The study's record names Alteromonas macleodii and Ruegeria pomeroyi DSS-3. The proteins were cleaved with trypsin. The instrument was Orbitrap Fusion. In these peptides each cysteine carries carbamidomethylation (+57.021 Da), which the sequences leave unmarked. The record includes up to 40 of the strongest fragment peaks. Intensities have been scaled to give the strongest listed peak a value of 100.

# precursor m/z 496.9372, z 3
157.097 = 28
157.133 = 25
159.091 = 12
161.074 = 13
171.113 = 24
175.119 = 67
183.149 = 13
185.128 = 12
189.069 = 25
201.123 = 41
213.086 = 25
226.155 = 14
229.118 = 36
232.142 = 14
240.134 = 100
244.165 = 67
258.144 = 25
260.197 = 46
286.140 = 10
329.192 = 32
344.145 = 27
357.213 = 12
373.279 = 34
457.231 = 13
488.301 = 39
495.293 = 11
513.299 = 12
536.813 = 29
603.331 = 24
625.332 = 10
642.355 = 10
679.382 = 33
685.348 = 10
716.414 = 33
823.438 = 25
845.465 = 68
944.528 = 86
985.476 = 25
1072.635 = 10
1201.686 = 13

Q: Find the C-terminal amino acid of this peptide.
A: Lysine, written K.

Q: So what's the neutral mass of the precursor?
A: Applying (m/z − 1.00728) × 3 yields 1487.790 Da.

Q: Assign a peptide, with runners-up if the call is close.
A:
#1 MGVEKVELDDLLK 0.99

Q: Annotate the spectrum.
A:
260.197 → y2+
373.279 → y3+
488.301 → y4+
603.331 → y5+
716.414 → y6+
845.465 → y7+
944.528 → y8+
1072.635 → y9+
536.813 → y9++
1201.686 → y10+
679.382 → y12++
189.069 → b2+
642.355 → y11-NH3++
161.074 → a2+
157.097 → int(GV)
201.123 → int(VE-CO)
229.118 → int(VE)
240.134 → int(EK-H2O)
258.144 → int(EK)
286.140 → int(GVE)
344.145 → int(LDD)
357.213 → int(VEK)
457.231 → int(VELD)

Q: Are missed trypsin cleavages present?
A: 1 left uncut: after K5.

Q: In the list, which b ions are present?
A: b2.

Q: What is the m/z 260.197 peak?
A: Ion: y2+. m/z: 260.197. Corresponds to the last 2 residues (LK), charge 1+.